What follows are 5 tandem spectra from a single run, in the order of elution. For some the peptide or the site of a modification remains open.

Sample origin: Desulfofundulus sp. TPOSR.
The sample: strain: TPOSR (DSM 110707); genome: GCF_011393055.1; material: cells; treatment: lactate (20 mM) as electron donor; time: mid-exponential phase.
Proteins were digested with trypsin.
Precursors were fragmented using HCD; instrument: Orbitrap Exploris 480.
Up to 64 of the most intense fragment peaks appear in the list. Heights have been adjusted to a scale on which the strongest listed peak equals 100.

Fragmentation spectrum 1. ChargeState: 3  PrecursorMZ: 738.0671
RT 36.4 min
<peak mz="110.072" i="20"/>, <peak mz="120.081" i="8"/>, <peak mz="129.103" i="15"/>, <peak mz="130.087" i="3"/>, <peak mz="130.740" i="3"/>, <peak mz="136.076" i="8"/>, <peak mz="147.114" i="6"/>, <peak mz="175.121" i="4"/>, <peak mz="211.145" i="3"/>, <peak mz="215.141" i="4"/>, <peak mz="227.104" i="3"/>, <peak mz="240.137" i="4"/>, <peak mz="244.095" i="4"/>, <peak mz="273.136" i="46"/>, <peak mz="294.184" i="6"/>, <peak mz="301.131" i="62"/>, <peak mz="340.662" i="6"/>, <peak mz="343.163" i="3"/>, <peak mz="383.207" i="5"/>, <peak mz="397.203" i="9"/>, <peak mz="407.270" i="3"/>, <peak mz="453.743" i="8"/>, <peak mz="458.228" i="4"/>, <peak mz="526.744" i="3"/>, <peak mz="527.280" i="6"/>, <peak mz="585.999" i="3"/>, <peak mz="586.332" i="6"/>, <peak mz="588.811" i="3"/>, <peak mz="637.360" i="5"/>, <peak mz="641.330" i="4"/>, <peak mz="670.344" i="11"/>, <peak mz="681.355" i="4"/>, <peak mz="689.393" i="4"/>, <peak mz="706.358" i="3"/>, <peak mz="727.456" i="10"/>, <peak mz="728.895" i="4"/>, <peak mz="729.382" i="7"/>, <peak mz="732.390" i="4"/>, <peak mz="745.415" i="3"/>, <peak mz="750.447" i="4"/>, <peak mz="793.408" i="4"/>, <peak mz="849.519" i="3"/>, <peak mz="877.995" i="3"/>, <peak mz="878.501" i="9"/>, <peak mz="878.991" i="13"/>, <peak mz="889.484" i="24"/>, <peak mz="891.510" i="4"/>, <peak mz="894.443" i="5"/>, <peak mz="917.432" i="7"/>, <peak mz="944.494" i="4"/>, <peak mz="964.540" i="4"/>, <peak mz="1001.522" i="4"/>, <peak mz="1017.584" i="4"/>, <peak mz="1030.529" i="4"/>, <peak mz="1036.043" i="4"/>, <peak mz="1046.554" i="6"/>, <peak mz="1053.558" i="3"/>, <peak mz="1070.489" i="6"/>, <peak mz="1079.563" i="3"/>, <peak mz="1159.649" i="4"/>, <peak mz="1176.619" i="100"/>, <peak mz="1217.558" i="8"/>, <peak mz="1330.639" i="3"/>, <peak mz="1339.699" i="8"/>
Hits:
1. RAEEHGIIFLDEIDKIASR - highly likely, 90%
PTMs: none
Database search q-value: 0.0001
Protein match: ATP-dependent protease ATPase subunit HslU (hslU, A0A1M6EY39)
Neutral mass: 2211.179 Da
Interpreted peaks:
<peak mz="110.072" i="20"/> (Imm-H), <peak mz="120.081" i="8"/> (Imm-F), <peak mz="129.103" i="15"/> (unknown), <peak mz="130.087" i="3"/> (unknown), <peak mz="130.740" i="3"/> (unknown), <peak mz="136.076" i="8"/> (unknown), <peak mz="147.114" i="6"/> (unknown), <peak mz="175.121" i="4"/> (y1), <peak mz="211.145" i="3"/> (unknown), <peak mz="215.141" i="4"/> (unknown), <peak mz="227.104" i="3"/> (unknown), <peak mz="240.137" i="4"/> (unknown), <peak mz="244.095" i="4"/> (unknown), <peak mz="273.136" i="46"/> (unknown), <peak mz="294.184" i="6"/> (unknown), <peak mz="301.131" i="62"/> (unknown), <peak mz="340.662" i="6"/> (b6^2), <peak mz="343.163" i="3"/> (unknown), <peak mz="383.207" i="5"/> (unknown), <peak mz="397.203" i="9"/> (b7^2), <peak mz="407.270" i="3"/> (unknown), <peak mz="453.743" i="8"/> (b8^2), <peak mz="458.228" i="4"/> (unknown), <peak mz="526.744" i="3"/> (unknown), <peak mz="527.280" i="6"/> (b9^2), <peak mz="585.999" i="3"/> (unknown), <peak mz="586.332" i="6"/> (unknown), <peak mz="588.811" i="3"/> (unknown), <peak mz="637.360" i="5"/> (unknown), <peak mz="641.330" i="4"/> (b11^2), <peak mz="670.344" i="11"/> (unknown), <peak mz="681.355" i="4"/> (unknown), <peak mz="689.393" i="4"/> (y6), <peak mz="706.358" i="3"/> (unknown), <peak mz="727.456" i="10"/> (unknown), <peak mz="728.895" i="4"/> (unknown), <peak mz="729.382" i="7"/> (unknown), <peak mz="732.390" i="4"/> (p-17^3), <peak mz="745.415" i="3"/> (unknown), <peak mz="750.447" i="4"/> (unknown), <peak mz="793.408" i="4"/> (b7), <peak mz="849.519" i="3"/> (unknown), <peak mz="877.995" i="3"/> (unknown), <peak mz="878.501" i="9"/> (unknown), <peak mz="878.991" i="13"/> (unknown), <peak mz="889.484" i="24"/> (unknown), <peak mz="891.510" i="4"/> (unknown), <peak mz="894.443" i="5"/> (unknown), <peak mz="917.432" i="7"/> (unknown), <peak mz="944.494" i="4"/> (unknown), <peak mz="964.540" i="4"/> (unknown), <peak mz="1001.522" i="4"/> (unknown), <peak mz="1017.584" i="4"/> (unknown), <peak mz="1030.529" i="4"/> (unknown), <peak mz="1036.043" i="4"/> (unknown), <peak mz="1046.554" i="6"/> (y9), <peak mz="1053.558" i="3"/> (b9), <peak mz="1070.489" i="6"/> (unknown), <peak mz="1079.563" i="3"/> (unknown), <peak mz="1159.649" i="4"/> (y10), <peak mz="1176.619" i="100"/> (unknown), <peak mz="1217.558" i="8"/> (unknown), <peak mz="1330.639" i="3"/> (unknown), <peak mz="1339.699" i="8"/> (unknown)
Probably co-isolated: HYPDDVLTEFIK (2+), giving y1 147.114, b2 301.131, y3 407.270, y5 637.360, y6 750.447, y7 849.519, y8 964.540, b9 1070.489, y9 1079.563, y10 1176.619, b10 1217.558, b11 1330.639

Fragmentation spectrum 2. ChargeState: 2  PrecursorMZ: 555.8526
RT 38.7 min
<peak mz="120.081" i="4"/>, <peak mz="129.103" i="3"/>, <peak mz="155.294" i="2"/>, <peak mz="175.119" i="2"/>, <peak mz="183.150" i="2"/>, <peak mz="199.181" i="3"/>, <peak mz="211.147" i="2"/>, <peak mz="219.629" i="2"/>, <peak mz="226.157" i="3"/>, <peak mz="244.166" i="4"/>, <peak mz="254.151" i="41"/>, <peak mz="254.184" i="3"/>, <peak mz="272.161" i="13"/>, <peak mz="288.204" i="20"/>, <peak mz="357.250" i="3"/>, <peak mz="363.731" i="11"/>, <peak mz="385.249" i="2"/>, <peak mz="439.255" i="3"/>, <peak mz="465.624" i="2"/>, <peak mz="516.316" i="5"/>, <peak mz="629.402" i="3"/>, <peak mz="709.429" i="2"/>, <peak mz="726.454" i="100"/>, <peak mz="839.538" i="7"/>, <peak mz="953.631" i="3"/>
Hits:
1. LLSALEVIPR - more likely than not, 75%
Neutral mass: 1109.691 Da
Interpreted peaks:
<peak mz="120.081" i="4"/> (unknown), <peak mz="129.103" i="3"/> (unknown), <peak mz="155.294" i="2"/> (unknown), <peak mz="175.119" i="2"/> (y1), <peak mz="183.150" i="2"/> (internal-IP-28), <peak mz="199.181" i="3"/> (a2), <peak mz="211.147" i="2"/> (internal-IP), <peak mz="219.629" i="2"/> (unknown), <peak mz="226.157" i="3"/> (unknown), <peak mz="244.166" i="4"/> (unknown), <peak mz="254.151" i="41"/> (unknown), <peak mz="254.184" i="3"/> (unknown), <peak mz="272.161" i="13"/> (unknown), <peak mz="288.204" i="20"/> (unknown), <peak mz="357.250" i="3"/> (unknown), <peak mz="363.731" i="11"/> (y6^2), <peak mz="385.249" i="2"/> (b4), <peak mz="439.255" i="3"/> (unknown), <peak mz="465.624" i="2"/> (unknown), <peak mz="516.316" i="5"/> (unknown), <peak mz="629.402" i="3"/> (unknown), <peak mz="709.429" i="2"/> (y6-17), <peak mz="726.454" i="100"/> (b7), <peak mz="839.538" i="7"/> (b8), <peak mz="953.631" i="3"/> (unknown)

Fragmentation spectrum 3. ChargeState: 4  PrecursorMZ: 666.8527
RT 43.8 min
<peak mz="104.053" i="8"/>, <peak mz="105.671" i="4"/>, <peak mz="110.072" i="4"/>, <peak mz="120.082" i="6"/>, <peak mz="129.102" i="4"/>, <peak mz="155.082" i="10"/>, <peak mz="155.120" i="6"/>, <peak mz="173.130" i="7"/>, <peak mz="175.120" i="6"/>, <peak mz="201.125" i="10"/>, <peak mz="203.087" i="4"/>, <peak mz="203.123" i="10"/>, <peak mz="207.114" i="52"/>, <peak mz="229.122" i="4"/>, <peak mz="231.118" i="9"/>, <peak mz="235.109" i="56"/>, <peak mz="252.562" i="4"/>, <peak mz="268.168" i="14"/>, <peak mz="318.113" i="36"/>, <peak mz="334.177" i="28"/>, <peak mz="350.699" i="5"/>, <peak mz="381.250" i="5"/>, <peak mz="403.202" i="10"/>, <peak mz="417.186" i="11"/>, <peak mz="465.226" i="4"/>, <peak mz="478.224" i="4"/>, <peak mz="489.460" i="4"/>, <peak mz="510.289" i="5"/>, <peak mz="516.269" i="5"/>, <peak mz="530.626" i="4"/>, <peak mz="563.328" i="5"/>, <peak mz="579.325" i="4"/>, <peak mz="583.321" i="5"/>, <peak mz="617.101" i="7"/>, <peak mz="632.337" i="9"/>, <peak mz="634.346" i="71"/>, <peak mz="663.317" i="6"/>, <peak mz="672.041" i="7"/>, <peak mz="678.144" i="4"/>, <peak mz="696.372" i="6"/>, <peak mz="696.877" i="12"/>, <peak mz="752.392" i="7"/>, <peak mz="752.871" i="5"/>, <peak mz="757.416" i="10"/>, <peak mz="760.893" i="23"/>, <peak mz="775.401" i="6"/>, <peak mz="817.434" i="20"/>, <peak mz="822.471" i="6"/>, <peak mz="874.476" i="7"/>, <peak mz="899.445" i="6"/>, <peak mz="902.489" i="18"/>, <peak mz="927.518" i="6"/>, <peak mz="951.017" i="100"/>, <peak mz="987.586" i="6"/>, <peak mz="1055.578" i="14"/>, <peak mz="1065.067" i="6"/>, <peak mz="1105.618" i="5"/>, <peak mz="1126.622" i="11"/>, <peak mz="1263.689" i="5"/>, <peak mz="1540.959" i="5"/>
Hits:
1. SFVMADIPGLIEGAHAGAGLGHQFLR - almost certain, 99%
PTMs: none
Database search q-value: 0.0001
Protein match: GTPase Obg (obg, A0A1M6FI30)
Neutral mass: 2663.382 Da
Interpreted peaks:
<peak mz="104.053" i="8"/> (Imm-M), <peak mz="105.671" i="4"/> (unknown), <peak mz="110.072" i="4"/> (Imm-H), <peak mz="120.082" i="6"/> (Imm-F), <peak mz="129.102" i="4"/> (unknown), <peak mz="155.082" i="10"/> (internal-PG), <peak mz="155.120" i="6"/> (unknown), <peak mz="173.130" i="7"/> (unknown), <peak mz="175.120" i="6"/> (y1), <peak mz="201.125" i="10"/> (unknown), <peak mz="203.087" i="4"/> (internal-MA), <peak mz="203.123" i="10"/> (internal-VM-28), <peak mz="207.114" i="52"/> (a2), <peak mz="229.122" i="4"/> (unknown), <peak mz="231.118" i="9"/> (internal-VM), <peak mz="235.109" i="56"/> (b2), <peak mz="252.562" i="4"/> (unknown), <peak mz="268.168" i="14"/> (internal-IPG), <peak mz="318.113" i="36"/> (internal-MAD), <peak mz="334.177" i="28"/> (b3), <peak mz="350.699" i="5"/> (y5^2), <peak mz="381.250" i="5"/> (internal-IPGL), <peak mz="403.202" i="10"/> (unknown), <peak mz="417.186" i="11"/> (unknown), <peak mz="465.226" i="4"/> (unknown), <peak mz="478.224" i="4"/> (unknown), <peak mz="489.460" i="4"/> (unknown), <peak mz="510.289" i="5"/> (unknown), <peak mz="516.269" i="5"/> (unknown), <peak mz="530.626" i="4"/> (unknown), <peak mz="563.328" i="5"/> (y4), <peak mz="579.325" i="4"/> (unknown), <peak mz="583.321" i="5"/> (unknown), <peak mz="617.101" i="7"/> (unknown), <peak mz="632.337" i="9"/> (y12^2), <peak mz="634.346" i="71"/> (y19^3), <peak mz="663.317" i="6"/> (unknown), <peak mz="672.041" i="7"/> (y20^3), <peak mz="678.144" i="4"/> (unknown), <peak mz="696.372" i="6"/> (y14^2), <peak mz="696.877" i="12"/> (unknown), <peak mz="752.392" i="7"/> (unknown), <peak mz="752.871" i="5"/> (unknown), <peak mz="757.416" i="10"/> (y6), <peak mz="760.893" i="23"/> (y15^2), <peak mz="775.401" i="6"/> (unknown), <peak mz="817.434" i="20"/> (y16^2), <peak mz="822.471" i="6"/> (unknown), <peak mz="874.476" i="7"/> (unknown), <peak mz="899.445" i="6"/> (unknown), <peak mz="902.489" i="18"/> (y18^2), <peak mz="927.518" i="6"/> (y8), <peak mz="951.017" i="100"/> (y19^2), <peak mz="987.586" i="6"/> (unknown), <peak mz="1055.578" i="14"/> (y10), <peak mz="1065.067" i="6"/> (y21^2), <peak mz="1105.618" i="5"/> (unknown), <peak mz="1126.622" i="11"/> (y11), <peak mz="1263.689" i="5"/> (y12), <peak mz="1540.959" i="5"/> (unknown)

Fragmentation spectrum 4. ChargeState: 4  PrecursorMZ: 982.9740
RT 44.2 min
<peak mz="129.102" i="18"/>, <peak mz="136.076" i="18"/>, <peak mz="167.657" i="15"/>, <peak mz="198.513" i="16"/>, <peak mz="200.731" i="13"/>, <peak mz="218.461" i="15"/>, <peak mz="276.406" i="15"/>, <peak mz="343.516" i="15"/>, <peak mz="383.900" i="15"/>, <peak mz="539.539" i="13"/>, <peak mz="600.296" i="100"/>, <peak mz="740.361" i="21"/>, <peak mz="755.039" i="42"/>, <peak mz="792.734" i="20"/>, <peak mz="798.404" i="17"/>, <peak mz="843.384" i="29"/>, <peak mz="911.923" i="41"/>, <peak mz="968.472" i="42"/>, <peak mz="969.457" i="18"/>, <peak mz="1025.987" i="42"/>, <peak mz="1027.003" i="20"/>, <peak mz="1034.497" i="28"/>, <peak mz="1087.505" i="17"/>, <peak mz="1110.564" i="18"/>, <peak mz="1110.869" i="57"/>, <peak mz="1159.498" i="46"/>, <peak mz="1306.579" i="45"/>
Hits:
1. TREGNDLYREMTEAGVLDKTIMVFGQMNEPPGC(pam)R - highly likely, 90%
PTMs: propionamide on C33
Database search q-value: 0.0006
Neutral mass: 3927.867 Da
Interpreted peaks:
<peak mz="129.102" i="18"/> (unknown), <peak mz="136.076" i="18"/> (Imm-Y), <peak mz="167.657" i="15"/> (unknown), <peak mz="198.513" i="16"/> (unknown), <peak mz="200.731" i="13"/> (unknown), <peak mz="218.461" i="15"/> (unknown), <peak mz="276.406" i="15"/> (unknown), <peak mz="343.516" i="15"/> (unknown), <peak mz="383.900" i="15"/> (unknown), <peak mz="539.539" i="13"/> (unknown), <peak mz="600.296" i="100"/> (y5), <peak mz="740.361" i="21"/> (unknown), <peak mz="755.039" i="42"/> (y20^3), <peak mz="792.734" i="20"/> (unknown), <peak mz="798.404" i="17"/> (b21^3), <peak mz="843.384" i="29"/> (y7), <peak mz="911.923" i="41"/> (b16^2), <peak mz="968.472" i="42"/> (b17^2), <peak mz="969.457" i="18"/> (unknown), <peak mz="1025.987" i="42"/> (b18^2), <peak mz="1027.003" i="20"/> (unknown), <peak mz="1034.497" i="28"/> (unknown), <peak mz="1087.505" i="17"/> (unknown), <peak mz="1110.564" i="18"/> (unknown), <peak mz="1110.869" i="57"/> (unknown), <peak mz="1159.498" i="46"/> (y10), <peak mz="1306.579" i="45"/> (y11)

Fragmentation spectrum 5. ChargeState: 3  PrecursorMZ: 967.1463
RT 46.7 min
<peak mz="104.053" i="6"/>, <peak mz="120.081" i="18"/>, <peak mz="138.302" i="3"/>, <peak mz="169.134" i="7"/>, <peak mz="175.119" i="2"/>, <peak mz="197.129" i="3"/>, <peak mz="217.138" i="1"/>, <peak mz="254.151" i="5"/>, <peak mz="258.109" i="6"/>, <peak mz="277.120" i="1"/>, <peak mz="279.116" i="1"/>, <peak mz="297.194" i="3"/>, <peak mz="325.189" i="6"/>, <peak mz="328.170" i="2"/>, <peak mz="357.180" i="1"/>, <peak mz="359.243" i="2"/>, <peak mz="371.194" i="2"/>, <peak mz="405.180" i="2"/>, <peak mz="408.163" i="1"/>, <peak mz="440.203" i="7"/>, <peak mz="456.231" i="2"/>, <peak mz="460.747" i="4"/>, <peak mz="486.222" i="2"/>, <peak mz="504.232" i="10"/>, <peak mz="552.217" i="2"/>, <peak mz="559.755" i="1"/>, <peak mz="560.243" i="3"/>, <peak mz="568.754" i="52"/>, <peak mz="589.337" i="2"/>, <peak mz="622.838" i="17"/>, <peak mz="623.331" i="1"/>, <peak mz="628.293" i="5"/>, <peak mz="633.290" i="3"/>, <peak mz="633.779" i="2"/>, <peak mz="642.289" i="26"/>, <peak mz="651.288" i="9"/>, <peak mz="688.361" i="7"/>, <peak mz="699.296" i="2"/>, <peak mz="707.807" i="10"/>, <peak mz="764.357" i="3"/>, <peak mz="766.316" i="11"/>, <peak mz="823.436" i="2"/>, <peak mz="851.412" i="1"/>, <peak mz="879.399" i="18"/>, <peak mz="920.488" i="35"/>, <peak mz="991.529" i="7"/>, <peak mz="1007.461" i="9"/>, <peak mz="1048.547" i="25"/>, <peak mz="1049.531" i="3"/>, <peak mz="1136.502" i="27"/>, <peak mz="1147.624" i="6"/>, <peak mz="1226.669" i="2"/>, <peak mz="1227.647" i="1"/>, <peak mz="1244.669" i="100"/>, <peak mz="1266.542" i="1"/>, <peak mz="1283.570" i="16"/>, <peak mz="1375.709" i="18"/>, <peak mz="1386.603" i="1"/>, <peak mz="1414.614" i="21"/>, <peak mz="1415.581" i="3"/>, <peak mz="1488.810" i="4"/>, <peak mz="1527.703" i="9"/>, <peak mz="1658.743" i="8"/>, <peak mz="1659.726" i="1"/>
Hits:
1. HADNNVDIQEFMIMPVGAPNFAEALR - highly likely, 90%
PTMs: none
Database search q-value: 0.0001
Protein match: Enolase (eno, A0A6N7IQC0)
Neutral mass: 2898.417 Da
Interpreted peaks:
<peak mz="104.053" i="6"/> (Imm-M), <peak mz="120.081" i="18"/> (Imm-F), <peak mz="138.302" i="3"/> (unknown), <peak mz="169.134" i="7"/> (internal-PV-28), <peak mz="175.119" i="2"/> (y1), <peak mz="197.129" i="3"/> (internal-PV), <peak mz="217.138" i="1"/> (unknown), <peak mz="254.151" i="5"/> (internal-PVG), <peak mz="258.109" i="6"/> (internal-QE), <peak mz="277.120" i="1"/> (internal-EF), <peak mz="279.116" i="1"/> (internal-FM), <peak mz="297.194" i="3"/> (unknown), <peak mz="325.189" i="6"/> (internal-PVGA), <peak mz="328.170" i="2"/> (internal-MPV), <peak mz="357.180" i="1"/> (internal-DIQ), <peak mz="359.243" i="2"/> (y3), <peak mz="371.194" i="2"/> (internal-IQE), <peak mz="405.180" i="2"/> (internal-QEF), <peak mz="408.163" i="1"/> (internal-EFM), <peak mz="440.203" i="7"/> (b8^2), <peak mz="456.231" i="2"/> (unknown), <peak mz="460.747" i="4"/> (unknown), <peak mz="486.222" i="2"/> (internal-DIQE), <peak mz="504.232" i="10"/> (b9^2), <peak mz="552.217" i="2"/> (b5), <peak mz="559.755" i="1"/> (b10-18^2), <peak mz="560.243" i="3"/> (b10-17^2), <peak mz="568.754" i="52"/> (b10^2), <peak mz="589.337" i="2"/> (unknown), <peak mz="622.838" i="17"/> (unknown), <peak mz="623.331" i="1"/> (unknown), <peak mz="628.293" i="5"/> (unknown), <peak mz="633.290" i="3"/> (b11-18^2), <peak mz="633.779" i="2"/> (b11-17^2), <peak mz="642.289" i="26"/> (b11^2), <peak mz="651.288" i="9"/> (b6), <peak mz="688.361" i="7"/> (unknown), <peak mz="699.296" i="2"/> (b12-17^2), <peak mz="707.807" i="10"/> (b12^2), <peak mz="764.357" i="3"/> (b13^2), <peak mz="766.316" i="11"/> (b7), <peak mz="823.436" i="2"/> (unknown), <peak mz="851.412" i="1"/> (unknown), <peak mz="879.399" i="18"/> (b8), <peak mz="920.488" i="35"/> (unknown), <peak mz="991.529" i="7"/> (unknown), <peak mz="1007.461" i="9"/> (b9), <peak mz="1048.547" i="25"/> (unknown), <peak mz="1049.531" i="3"/> (unknown), <peak mz="1136.502" i="27"/> (b10), <peak mz="1147.624" i="6"/> (unknown), <peak mz="1226.669" i="2"/> (unknown), <peak mz="1227.647" i="1"/> (unknown), <peak mz="1244.669" i="100"/> (unknown), <peak mz="1266.542" i="1"/> (b11-17), <peak mz="1283.570" i="16"/> (b11), <peak mz="1375.709" i="18"/> (unknown), <peak mz="1386.603" i="1"/> (unknown), <peak mz="1414.614" i="21"/> (b12), <peak mz="1415.581" i="3"/> (unknown), <peak mz="1488.810" i="4"/> (unknown), <peak mz="1527.703" i="9"/> (b13), <peak mz="1658.743" i="8"/> (b14), <peak mz="1659.726" i="1"/> (unknown)